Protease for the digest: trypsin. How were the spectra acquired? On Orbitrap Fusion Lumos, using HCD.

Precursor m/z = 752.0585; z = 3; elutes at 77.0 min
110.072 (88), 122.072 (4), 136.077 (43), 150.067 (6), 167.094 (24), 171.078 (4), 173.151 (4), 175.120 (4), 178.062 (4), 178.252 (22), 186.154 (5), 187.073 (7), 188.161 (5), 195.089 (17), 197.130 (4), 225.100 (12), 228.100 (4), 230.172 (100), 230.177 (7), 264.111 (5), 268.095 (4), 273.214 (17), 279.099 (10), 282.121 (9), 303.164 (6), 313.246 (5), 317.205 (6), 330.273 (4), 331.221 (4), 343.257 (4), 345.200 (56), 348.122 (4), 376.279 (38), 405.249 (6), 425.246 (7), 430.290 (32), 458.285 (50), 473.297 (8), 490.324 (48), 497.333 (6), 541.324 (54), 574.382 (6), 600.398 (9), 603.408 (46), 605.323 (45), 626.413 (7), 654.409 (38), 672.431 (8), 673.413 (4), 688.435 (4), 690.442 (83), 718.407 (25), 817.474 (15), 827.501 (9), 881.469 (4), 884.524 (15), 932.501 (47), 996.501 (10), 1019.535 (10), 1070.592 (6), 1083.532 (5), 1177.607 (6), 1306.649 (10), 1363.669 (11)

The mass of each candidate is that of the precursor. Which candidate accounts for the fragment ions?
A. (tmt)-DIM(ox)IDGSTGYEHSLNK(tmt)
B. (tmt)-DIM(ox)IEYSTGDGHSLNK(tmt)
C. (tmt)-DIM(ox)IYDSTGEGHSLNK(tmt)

(C)

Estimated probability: 99%
Matched peaks: {"y1": 376.279, "y2": 490.324, "y3": 603.408, "y4": 690.442, "y5": 827.501, "y6": 884.524, "y8": 1070.592, "b1": 345.200, "b2": 458.285, "b3": 605.323, "b4": 718.407, "b5": 881.469, "b6": 996.501, "b7": 1083.532, "y2-NH3": 473.297, "y4-H2O": 672.431, "y4-NH3": 673.413, "y5-H2O²⁺": 405.249, "b3-CH4SO": 541.324, "b4-CH4SO": 654.409, "b5-CH4SO": 817.474, "b6-CH4SO": 932.501, "b7-CH4SO": 1019.535, "b9-CH4SO": 1177.607, "b10-CH4SO": 1306.649, "b11-CH4SO": 1363.669, "a1": 317.205, "a2": 430.290, "int(GH-CO)": 167.094, "int(GE)": 187.073, "int(GH)": 195.089, "int(HS)": 225.100, "int(GHS-H2O)": 264.111, "int(YD)": 279.099, "int(GHS)": 282.121, "imm. H": 110.072, "imm. Y": 136.077, "tag ion": 230.172}